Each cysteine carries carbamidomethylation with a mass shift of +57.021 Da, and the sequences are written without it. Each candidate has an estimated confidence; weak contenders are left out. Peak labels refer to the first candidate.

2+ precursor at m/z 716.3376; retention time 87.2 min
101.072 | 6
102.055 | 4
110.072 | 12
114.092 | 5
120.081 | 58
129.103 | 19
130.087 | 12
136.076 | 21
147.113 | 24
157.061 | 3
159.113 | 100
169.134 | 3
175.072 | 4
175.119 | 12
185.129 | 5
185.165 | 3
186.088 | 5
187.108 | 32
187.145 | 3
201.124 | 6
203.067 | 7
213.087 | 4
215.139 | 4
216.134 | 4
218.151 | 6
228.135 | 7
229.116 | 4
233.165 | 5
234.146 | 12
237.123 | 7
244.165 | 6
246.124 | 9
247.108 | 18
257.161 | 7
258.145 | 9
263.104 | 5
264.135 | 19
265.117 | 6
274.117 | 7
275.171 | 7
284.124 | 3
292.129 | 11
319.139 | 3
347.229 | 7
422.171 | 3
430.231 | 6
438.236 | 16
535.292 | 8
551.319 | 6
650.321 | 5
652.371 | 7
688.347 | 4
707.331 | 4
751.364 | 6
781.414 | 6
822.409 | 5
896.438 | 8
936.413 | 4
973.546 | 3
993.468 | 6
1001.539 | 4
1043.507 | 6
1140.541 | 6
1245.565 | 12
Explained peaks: 159.113 -> a2 | 120.081 -> F immonium | 187.108 -> b2 | 147.113 -> y1 | 136.076 -> Y immonium | 264.135 -> YQ-CO internal | 129.103 -> y1-H2O | 438.236 -> y3 | 1245.565 -> y10 | 130.087 -> y1-NH3 | 292.129 -> YQ internal | 258.145 -> y2-NH3 | 896.438 -> y7 | 275.171 -> y2 | 203.067 -> SD internal | 652.371 -> y5 | 257.161 -> y2-H2O | 101.072 -> Q immonium | 551.319 -> y4 | 781.414 -> y6 | 1043.507 -> y8 | 263.104 -> DF internal | 707.331 -> p-H2O 2+ | 215.139 -> TL internal | 175.072 -> SD-CO internal | 102.055 -> E immonium | 187.145 -> TL-CO internal
Leading candidate: SVSDFDETLYQK, probability 99%
Chemical formula: C63H94N14O24 | Calculated monoisotopic mass: 1430.6565 Da | Matched intensity: 65% | Source protein: EGF-like domain-containing protein (C09F9.2, O62055) | Position in protein: 226-237 | Species: Caenorhabditis elegans | Precursor neutral mass: 1430.661 Da | Order not fixed by the main ion series: S1-V2, S3-D4

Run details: Species in the dataset: Caenorhabditis elegans and Homo sapiens. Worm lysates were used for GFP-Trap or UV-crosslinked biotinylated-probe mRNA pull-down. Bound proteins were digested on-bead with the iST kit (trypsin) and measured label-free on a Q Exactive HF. Digest: trypsin. These are HCD spectra acquired on Q Exactive HF.